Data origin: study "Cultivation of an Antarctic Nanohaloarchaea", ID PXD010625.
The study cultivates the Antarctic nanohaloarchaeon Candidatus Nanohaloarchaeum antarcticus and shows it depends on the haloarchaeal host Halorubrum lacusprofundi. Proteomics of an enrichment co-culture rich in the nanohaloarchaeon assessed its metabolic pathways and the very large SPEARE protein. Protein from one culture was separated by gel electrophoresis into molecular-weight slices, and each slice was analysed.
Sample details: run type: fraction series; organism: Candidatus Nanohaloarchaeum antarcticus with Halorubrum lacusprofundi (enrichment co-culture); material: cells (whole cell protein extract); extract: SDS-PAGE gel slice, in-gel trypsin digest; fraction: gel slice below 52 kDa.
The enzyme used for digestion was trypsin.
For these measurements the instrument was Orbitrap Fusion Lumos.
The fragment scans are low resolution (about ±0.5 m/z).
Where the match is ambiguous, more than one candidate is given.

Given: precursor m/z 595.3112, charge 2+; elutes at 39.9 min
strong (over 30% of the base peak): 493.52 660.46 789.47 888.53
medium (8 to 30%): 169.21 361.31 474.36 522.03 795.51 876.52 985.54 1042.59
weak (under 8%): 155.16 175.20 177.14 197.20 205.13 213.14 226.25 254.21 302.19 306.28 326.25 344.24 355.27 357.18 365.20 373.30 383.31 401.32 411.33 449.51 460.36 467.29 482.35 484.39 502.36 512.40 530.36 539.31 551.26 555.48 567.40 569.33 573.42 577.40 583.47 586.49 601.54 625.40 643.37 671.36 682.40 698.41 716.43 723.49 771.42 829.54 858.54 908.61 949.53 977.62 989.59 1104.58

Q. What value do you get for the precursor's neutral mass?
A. 1188.608 Da, which is the difference m/z − 1.00728 multiplied by 2.

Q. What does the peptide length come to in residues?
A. Peptide length = 9 residues.

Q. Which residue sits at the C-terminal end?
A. Arginine [R].

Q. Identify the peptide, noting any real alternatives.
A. FGPVEWIWR, probability 0.99

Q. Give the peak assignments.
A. 175.20: y1 | 177.14: a2 | 205.13: b2 | 302.19: b3 | 361.31: y2 | 373.30: a4 | 383.31: b4-H2O | 474.36: y3 | 484.39: y7-H2O 2+ | 493.52: y7 2+ | 502.36: a5 | 512.40: b5-H2O | 522.03: y8 2+ | 530.36: b5 | 586.49: p-H2O 2+ | 660.46: y4 | 771.42: y5-H2O | 789.47: y5 | 888.53: y6 | 985.54: y7 | 1042.59: y8